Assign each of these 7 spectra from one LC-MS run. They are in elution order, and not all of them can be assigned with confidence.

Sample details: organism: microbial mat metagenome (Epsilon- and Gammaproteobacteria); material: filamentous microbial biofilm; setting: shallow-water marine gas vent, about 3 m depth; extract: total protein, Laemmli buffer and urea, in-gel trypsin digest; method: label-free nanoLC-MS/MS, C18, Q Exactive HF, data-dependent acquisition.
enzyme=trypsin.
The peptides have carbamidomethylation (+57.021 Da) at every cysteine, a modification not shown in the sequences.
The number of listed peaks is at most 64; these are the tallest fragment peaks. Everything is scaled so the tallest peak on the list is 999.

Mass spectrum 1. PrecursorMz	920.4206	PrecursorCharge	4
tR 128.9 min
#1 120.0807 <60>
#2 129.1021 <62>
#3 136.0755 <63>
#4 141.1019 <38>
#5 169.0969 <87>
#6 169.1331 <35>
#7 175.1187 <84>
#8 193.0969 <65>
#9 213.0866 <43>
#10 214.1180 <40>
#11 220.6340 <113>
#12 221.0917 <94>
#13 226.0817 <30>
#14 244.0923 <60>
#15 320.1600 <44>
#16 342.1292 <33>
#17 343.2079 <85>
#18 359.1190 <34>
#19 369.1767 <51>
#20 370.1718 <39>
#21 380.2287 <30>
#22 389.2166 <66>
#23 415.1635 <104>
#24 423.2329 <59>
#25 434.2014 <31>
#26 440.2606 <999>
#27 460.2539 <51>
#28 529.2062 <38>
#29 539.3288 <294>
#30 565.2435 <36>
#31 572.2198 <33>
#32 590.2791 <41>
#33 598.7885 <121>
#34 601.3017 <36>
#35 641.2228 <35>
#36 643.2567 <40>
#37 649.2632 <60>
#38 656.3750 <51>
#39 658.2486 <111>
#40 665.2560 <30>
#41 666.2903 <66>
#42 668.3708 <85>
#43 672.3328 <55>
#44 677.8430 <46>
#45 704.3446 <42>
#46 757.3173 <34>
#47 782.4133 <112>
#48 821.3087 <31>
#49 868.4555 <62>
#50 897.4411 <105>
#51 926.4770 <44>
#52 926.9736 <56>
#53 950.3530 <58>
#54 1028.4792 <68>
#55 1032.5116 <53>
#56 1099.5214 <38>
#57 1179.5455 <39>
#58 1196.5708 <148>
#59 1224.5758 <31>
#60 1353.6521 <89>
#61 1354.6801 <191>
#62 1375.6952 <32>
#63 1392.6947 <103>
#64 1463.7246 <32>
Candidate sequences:
- GYVEMTPEDMAFS[+27.9949]EPDPYKAPVPAMDNEVPPAR (tentative)
- GYVEMT[+27.9949]PEDMAFSEPDPYKAPVPAMDNEVPPAR (doubtful)
Too few site-determining ions to place the modification firmly.
Labelled peaks under the best match:
  120.0807 F immonium
  136.0755 Y immonium
  141.1019 internal AP-CO
  169.0969 internal AP
  175.1187 y1
  193.0969 a2
  213.0866 internal PD
  220.6340 y4^2
  221.0917 b2
  226.0817 internal NE-H2O
  244.0923 internal NE
  320.1600 b3
  342.1292 internal PED
  343.2079 y3
  359.1190 internal DNE
  389.2166 internal PYK
  415.1635 internal PAMD
  423.2329 y4-NH3
  440.2606 y4
  460.2539 internal PYKA
  529.2062 internal PAMDN
  539.3288 y5
  590.2791 y11-NH3^2
  598.7885 y11^2
  656.3750 internal PYKAPV
  658.2486 internal PAMDNE
  668.3708 y6
  672.3328 internal PDPYKA
  782.4133 y7
  897.4411 y8
  926.4770 y17^2
  926.9736 y17^2 13C
  1028.4792 y9
  1032.5116 y19^2
  1099.5214 y10
  1179.5455 y11-NH3
  1196.5708 y11
  1392.6947 y13
  1463.7246 y14

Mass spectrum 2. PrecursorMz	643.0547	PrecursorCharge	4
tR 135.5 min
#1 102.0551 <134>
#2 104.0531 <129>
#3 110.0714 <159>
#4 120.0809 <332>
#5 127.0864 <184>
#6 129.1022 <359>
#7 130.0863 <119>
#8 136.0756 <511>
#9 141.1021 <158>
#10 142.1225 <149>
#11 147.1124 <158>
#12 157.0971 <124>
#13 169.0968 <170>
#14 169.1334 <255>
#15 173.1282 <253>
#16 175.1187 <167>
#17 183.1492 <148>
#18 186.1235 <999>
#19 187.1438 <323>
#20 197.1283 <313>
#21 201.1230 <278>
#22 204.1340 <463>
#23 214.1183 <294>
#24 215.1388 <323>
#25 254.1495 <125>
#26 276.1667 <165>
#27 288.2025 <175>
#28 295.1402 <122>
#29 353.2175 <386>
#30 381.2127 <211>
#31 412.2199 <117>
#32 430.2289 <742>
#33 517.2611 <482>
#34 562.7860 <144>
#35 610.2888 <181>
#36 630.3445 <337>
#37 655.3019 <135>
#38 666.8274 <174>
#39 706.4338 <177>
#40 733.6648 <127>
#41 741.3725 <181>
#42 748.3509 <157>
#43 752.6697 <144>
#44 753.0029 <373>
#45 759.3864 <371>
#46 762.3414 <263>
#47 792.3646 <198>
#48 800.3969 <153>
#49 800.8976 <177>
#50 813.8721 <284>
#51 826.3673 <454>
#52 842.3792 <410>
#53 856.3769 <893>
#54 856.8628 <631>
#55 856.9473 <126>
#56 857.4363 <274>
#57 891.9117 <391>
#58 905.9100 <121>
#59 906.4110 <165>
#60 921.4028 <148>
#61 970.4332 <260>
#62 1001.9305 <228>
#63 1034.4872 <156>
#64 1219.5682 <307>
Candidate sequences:
- ITVGPVGYMPQSAPSMGVELSPEGK and a calcium ion in place of two protons (+37.947 Da), position not fixed by the fragments (tentative)
Labelled peaks:
  102.0551 E immonium
  104.0531 M immonium
  129.1022 y1-H2O
  130.0863 y1-NH3
  136.0756 Y immonium
  147.1124 y1
  186.1235 y2-H2O
  187.1438 a2
  197.1283 b2-H2O
  204.1340 y2
  215.1388 b2
  254.1495 internal VGP
  353.2175 b4-H2O
  412.2199 y4-H2O
  430.2289 y4
  517.2611 y5
  630.3445 y6
  826.3673 y16^2
  1001.9305 y19^2

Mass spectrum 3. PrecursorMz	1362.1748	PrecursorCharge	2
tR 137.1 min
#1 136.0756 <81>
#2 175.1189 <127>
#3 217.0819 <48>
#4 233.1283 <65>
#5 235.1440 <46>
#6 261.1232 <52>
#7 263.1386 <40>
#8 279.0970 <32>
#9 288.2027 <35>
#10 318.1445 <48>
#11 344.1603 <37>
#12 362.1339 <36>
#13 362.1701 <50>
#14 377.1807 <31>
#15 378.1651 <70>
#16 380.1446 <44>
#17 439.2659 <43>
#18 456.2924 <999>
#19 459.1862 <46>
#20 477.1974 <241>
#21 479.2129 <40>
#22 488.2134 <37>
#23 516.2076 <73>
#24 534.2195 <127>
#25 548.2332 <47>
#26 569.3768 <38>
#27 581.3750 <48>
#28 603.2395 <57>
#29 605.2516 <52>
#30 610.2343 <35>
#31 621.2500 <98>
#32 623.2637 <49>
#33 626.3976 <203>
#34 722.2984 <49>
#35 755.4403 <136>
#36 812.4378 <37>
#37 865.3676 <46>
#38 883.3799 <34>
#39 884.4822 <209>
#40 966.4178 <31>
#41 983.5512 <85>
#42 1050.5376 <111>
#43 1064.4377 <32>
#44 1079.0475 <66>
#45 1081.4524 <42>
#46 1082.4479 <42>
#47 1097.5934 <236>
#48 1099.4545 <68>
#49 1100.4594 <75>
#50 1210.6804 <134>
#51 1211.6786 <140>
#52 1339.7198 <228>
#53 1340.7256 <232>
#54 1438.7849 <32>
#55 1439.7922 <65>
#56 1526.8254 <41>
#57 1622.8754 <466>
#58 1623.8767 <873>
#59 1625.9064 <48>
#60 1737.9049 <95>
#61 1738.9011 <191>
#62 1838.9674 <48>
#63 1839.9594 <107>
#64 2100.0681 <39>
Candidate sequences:
- VYDTSGPYTDPTVEINVDEGIPAIR as its M+2 isotope (leaning)
- VYDTSGPYTDPTVEIN[+0.9840]VDEGIPAIR as its M+1 isotope (doubtful)
The extra dalton could be deamidation or an isotope peak.
Labelled peaks under the best match:
  136.0756 Y immonium
  175.1189 y1
  235.1440 a2
  263.1386 b2
  288.2027 y2
  318.1445 internal GPY
  344.1603 internal PYT-H2O
  362.1339 internal YDT-H2O
  362.1701 internal PYT
  378.1651 b3
  380.1446 internal YDT
  439.2659 y4-NH3
  456.2924 y4
  477.1974 internal PYTD
  479.2129 b4
  548.2332 b5-H2O
  569.3768 y5
  605.2516 b6-H2O
  623.2637 b6
  626.3976 y6
  755.4403 y7
  865.3676 b8-H2O
  883.3799 b8
  966.4178 b9-H2O
  1081.4524 b10-H2O
  1082.4479 b10-H2O 13C
  1099.4545 b10
  1100.4594 b10 13C
  1622.8754 y15
  1623.8767 y15 13C
  1737.9049 y16
  1738.9011 y16 13C

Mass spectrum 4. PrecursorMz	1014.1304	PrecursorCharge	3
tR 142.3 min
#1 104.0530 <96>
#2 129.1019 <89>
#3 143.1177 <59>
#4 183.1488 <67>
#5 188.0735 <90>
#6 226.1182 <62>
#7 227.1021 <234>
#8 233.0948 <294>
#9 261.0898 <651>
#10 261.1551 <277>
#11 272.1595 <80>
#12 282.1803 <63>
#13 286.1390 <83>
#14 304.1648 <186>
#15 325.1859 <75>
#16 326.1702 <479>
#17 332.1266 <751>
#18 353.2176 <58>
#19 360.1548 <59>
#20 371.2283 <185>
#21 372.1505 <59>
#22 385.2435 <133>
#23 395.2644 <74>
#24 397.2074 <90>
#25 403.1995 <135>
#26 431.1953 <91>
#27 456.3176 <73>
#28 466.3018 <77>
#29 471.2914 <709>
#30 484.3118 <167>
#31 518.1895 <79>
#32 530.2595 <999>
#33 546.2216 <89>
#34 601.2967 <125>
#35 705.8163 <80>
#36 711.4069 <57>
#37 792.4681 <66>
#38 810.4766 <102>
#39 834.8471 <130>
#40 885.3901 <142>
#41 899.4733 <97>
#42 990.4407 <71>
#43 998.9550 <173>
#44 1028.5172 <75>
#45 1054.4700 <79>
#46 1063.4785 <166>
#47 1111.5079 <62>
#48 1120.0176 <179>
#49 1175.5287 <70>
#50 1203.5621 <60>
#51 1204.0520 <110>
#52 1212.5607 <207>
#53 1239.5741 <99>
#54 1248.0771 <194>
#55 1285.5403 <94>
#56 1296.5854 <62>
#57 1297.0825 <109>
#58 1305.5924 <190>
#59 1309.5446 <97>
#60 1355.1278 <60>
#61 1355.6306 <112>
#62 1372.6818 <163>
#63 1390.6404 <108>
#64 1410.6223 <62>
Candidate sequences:
- MEAVDAGQIEGGLPFDGSSIENWQPINK plus a potassium ion in place of a proton (+37.956 Da), site not determined (fairly confident)
Labelled peaks:
  104.0530 M immonium
  129.1019 y1-H2O
  226.1182 internal QP
  233.0948 a2
  261.0898 b2
  261.1551 y2
  286.1390 internal AVD
  325.1859 internal PIN
  332.1266 b3
  372.1505 internal DAGQ
  403.1995 a4
  431.1953 b4
  471.2914 y4
  546.2216 b5
  885.3901 y15^2
  899.4733 y7
  990.4407 y18-NH3^2
  998.9550 y18^2
  1028.5172 y8
  1054.4700 y19-H2O^2
  1063.4785 y19^2
  1111.5079 y20-NH3^2
  1120.0176 y20^2
  1175.5287 y21-NH3^2
  1203.5621 y22-H2O^2
  1204.0520 y22-NH3^2
  1212.5607 y22^2
  1239.5741 y23-NH3^2
  1248.0771 y23^2
  1296.5854 y24-H2O^2
  1297.0825 y24-NH3^2
  1305.5924 y24^2
  1355.1278 y25^2
  1355.6306 y25^2 13C
  1372.6818 y12
  1390.6404 y26^2

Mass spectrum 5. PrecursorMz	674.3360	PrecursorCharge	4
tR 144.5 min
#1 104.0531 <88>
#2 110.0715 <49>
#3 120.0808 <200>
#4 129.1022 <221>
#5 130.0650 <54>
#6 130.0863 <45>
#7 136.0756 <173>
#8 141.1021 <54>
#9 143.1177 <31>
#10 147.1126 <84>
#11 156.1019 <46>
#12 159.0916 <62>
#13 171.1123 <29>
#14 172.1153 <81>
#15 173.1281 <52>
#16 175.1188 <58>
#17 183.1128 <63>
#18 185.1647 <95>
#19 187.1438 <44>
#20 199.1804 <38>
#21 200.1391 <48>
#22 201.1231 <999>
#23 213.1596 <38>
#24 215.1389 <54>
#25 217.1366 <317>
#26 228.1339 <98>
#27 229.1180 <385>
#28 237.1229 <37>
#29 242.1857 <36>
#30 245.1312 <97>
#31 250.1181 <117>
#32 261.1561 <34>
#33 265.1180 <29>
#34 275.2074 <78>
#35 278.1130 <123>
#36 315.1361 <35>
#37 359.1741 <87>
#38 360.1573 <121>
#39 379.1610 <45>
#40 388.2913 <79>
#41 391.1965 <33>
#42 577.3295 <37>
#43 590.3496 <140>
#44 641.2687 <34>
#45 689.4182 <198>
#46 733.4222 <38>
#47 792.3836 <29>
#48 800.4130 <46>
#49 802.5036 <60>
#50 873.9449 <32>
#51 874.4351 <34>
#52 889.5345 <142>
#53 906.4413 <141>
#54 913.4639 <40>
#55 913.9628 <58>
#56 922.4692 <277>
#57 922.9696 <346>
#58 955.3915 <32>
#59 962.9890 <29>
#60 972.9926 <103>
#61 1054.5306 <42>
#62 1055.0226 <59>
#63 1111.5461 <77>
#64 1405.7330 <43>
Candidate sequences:
- DIMINYTPFGHSDWQSIVSD[+14.0157]VKK (leaning)
- DIMINYTPFGHSDWQSIVSDVK[+14.0157]K (doubtful)
Too few site-determining ions to place the modification firmly.
Labelled peaks under the best match:
  104.0531 M immonium
  110.0715 H immonium
  120.0808 F immonium
  129.1022 y1-H2O
  130.0863 y1-NH3
  136.0756 Y immonium
  147.1126 y1
  159.0916 W immonium
  185.1647 internal IV-CO
  200.1391 internal IN-CO
  201.1231 a2
  213.1596 internal IV
  217.1366 internal IM-CO
  228.1339 internal IN
  229.1180 b2
  237.1229 internal YT-CO
  245.1312 internal IM
  250.1181 internal NY-CO
  265.1180 internal YT
  275.2074 y2
  278.1130 internal NY
  359.1741 internal MIN
  360.1573 b3
  379.1610 internal NYT
  391.1965 internal INY
  590.3496 y5
  641.2687 internal PFGHSD
  689.4182 y6
  800.4130 y14^2
  802.5036 y7
  873.9449 y15^2
  889.5345 y8
  913.4639 y16-H2O^2
  913.9628 y16-NH3^2
  922.4692 y16^2
  922.9696 y16^2 13C
  972.9926 y17^2
  1054.5306 y18^2
  1111.5461 y19^2
  1405.7330 y12

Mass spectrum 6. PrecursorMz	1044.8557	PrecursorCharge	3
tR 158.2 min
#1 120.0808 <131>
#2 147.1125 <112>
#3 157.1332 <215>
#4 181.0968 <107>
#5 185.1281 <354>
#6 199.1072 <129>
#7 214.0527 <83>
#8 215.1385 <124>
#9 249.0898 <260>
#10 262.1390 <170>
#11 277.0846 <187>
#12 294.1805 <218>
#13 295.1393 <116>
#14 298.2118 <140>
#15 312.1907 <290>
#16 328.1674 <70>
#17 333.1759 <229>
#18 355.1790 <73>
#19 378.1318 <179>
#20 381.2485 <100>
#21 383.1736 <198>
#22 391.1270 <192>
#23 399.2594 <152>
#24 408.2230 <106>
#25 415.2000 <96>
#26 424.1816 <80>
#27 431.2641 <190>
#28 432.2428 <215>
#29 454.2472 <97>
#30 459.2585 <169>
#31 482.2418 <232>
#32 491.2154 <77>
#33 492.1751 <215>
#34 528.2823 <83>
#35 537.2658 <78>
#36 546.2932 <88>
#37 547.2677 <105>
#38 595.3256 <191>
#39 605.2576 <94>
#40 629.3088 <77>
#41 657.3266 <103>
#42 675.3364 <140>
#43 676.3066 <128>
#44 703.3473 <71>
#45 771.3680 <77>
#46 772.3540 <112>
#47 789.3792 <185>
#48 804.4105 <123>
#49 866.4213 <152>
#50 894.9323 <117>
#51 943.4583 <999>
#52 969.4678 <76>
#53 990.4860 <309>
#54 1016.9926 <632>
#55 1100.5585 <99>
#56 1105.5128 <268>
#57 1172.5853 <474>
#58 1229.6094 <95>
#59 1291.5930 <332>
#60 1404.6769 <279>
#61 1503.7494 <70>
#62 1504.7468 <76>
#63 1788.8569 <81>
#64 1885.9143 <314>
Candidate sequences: unidentified

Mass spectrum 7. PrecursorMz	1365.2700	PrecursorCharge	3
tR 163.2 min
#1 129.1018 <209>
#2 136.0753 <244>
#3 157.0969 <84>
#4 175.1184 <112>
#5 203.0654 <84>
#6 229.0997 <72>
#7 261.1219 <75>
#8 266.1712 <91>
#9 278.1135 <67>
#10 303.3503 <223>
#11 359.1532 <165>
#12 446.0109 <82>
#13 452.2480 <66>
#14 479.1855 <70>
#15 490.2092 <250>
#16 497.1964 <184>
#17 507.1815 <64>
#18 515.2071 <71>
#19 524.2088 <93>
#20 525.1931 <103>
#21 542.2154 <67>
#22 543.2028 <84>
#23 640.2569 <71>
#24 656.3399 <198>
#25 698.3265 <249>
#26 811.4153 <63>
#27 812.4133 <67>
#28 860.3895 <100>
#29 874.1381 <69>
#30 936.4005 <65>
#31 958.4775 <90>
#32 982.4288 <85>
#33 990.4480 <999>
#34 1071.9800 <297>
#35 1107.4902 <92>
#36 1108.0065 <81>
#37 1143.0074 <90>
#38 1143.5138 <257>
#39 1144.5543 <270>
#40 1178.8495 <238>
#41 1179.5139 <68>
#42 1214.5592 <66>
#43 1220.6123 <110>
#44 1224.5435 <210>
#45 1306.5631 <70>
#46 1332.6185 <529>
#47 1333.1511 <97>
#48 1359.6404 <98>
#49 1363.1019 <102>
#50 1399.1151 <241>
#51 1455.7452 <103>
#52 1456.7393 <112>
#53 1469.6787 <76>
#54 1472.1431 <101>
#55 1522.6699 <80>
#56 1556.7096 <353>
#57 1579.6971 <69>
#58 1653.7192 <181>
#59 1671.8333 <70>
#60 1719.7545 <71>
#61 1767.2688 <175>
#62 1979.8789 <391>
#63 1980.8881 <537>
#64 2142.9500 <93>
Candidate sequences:
- GVDSSNPMFNTFANYYAAYPYYSHGMWFITQMYR as its M+1 isotope (confident)
Matched intensity: 70%
Labelled peaks:
  129.1018 a2
  136.0753 Y immonium
  157.0969 b2
  175.1184 y1
  203.0654 internal DS
  229.0997 internal PM
  261.1219 internal YP
  278.1135 internal NY
  359.1532 b4
  490.2092 internal NPMF
  542.2154 b6-H2O
  543.2028 b6-NH3
  640.2569 b7-NH3
  698.3265 y5
  811.4153 y6
  812.4133 y6 13C
  860.3895 y13^2
  958.4775 y7
  990.4480 y15^2
  1071.9800 y16^2
  1107.4902 y17^2
  1143.0074 y18^2
  1143.5138 y18^2 13C
  1144.5543 y8
  1224.5435 y19^2
  1332.6185 y10
  1363.1019 y21^2
  1469.6787 y11
  1472.1431 y23^2
  1522.6699 y24^2
  1556.7096 y12
  1579.6971 y25^2
  1719.7545 y13
  1767.2688 y28^2
  1979.8789 y15
  1980.8881 y15 13C
  2142.9500 y16